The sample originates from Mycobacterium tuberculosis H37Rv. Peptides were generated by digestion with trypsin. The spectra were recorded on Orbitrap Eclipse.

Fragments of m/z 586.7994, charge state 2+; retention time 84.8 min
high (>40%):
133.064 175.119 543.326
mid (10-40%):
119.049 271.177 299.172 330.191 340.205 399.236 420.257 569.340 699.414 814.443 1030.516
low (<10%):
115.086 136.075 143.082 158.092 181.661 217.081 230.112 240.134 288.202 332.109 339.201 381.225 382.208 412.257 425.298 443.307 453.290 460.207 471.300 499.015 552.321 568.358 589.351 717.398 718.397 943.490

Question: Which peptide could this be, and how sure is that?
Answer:
#1 AASEN(+0.98)GVPVTAR, 99%

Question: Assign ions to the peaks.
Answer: 543.326 -> y5; 175.119 -> y1; 814.443 -> y8; 699.414 -> y7; 1030.516 -> y10; 943.490 -> y9; 332.109 -> internal SEN(+0.98); 158.092 -> y1-NH3; 115.086 -> a2; 217.081 -> internal SE; 230.112 -> b3; 143.082 -> b2

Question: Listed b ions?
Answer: b2 and b3.